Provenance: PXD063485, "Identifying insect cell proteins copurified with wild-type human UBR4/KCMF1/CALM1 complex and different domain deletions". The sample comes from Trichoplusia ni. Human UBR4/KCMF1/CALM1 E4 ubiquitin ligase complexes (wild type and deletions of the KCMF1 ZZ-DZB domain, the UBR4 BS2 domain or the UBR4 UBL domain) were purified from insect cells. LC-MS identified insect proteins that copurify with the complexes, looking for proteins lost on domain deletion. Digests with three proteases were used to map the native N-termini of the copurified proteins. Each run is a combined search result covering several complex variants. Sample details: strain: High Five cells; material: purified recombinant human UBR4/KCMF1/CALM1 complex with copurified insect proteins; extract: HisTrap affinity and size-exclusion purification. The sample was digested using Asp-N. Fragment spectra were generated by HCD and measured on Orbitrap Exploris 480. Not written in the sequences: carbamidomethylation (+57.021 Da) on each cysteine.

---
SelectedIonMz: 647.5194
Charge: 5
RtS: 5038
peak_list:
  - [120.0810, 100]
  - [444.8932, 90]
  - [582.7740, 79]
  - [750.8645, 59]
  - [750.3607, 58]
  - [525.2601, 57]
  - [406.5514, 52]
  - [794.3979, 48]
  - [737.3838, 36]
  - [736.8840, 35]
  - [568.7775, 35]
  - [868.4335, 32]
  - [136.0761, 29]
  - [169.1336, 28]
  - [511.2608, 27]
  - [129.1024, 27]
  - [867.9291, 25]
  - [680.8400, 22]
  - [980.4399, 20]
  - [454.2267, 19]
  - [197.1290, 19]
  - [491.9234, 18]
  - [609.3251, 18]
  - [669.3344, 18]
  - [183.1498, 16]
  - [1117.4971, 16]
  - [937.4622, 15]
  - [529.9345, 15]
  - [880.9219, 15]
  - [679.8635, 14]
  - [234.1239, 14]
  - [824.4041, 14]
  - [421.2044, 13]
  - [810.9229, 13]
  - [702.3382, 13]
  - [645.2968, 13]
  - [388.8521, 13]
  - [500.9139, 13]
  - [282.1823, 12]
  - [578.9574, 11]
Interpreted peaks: y8 at 980.4399 | y9 at 1117.4971 | y11(2+) at 645.2968 | y13(2+) at 750.3607 | y15(2+) at 880.9219 | y16(2+) at 937.4622 | b10(2+) at 582.7740 | b10(3+) at 388.8521 | b11(3+) at 421.2044 | b12(2+) at 680.8400 | b12(3+) at 454.2267 | b13(2+) at 737.3838 | b13(3+) at 491.9234 | b14(2+) at 794.3979 | b14(3+) at 529.9345 | b15(2+) at 867.9291 | b15(3+) at 578.9574 | PV-CO internal at 169.1336 | PV internal at 197.1290 | PLA internal at 282.1823 | imm(F) at 120.0810 | imm(Y) at 136.0761 | y13(2+) iso1 at 750.8645 | b15(2+) iso1 at 868.4335
Sequence: DPQKRGSEEHPVINFPLATHFSYKYESG [90%]
PTMs: none
Elemental formula: C146H213N39O45
Monoisotopic mass: 3232.5578 Da
Intensity explained: 61%
Bonds covered: 9 of 27
Protein match: Single-stranded DNA-binding protein, mitochondrial (LOC113508427, A0A7E5X262)
Species: Trichoplusia ni
Measured neutral mass: 3232.561 Da
Stretches of unproven order: D1-H10, P16-L17, A18-T19, F21-G28